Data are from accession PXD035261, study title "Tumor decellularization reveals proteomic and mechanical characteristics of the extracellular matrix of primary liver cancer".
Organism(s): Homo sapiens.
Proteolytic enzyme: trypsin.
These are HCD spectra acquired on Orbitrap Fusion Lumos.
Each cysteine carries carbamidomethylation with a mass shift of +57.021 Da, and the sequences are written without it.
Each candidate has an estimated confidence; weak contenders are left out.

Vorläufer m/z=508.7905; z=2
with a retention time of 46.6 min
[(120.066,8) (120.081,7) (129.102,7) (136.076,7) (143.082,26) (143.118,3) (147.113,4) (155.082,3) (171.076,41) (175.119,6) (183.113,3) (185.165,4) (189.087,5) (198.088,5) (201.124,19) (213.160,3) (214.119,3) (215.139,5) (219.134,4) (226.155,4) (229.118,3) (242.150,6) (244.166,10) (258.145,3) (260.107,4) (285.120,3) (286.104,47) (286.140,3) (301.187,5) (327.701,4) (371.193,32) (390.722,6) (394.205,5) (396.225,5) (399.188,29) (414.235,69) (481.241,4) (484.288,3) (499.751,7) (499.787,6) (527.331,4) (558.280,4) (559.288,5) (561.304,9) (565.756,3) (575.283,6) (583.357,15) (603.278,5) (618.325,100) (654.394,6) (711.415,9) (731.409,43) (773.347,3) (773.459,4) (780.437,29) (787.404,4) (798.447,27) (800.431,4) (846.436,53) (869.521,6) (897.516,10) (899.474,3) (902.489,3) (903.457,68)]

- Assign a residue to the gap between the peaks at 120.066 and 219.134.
  The observed gap, 99.068, agrees with the residue mass of valine (V), 99.068.

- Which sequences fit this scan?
  RLDVVAGSVT, probability 99%

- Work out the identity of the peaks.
  b8-H2O (780.437), b8 (798.447), y2-H2O (201.124), b5 (583.357), b9 (897.516), b7 (711.415), y1 (120.066), precursor-H2O^2 (499.787), a9 (869.521), b6 (654.394), b8-H2O^2 (390.722), b6^2 (327.701), y2 (219.134), b4 (484.288)

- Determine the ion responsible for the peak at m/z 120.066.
  Ion y1 is the peak at m/z 120.066: the last residue (T), charge 1+.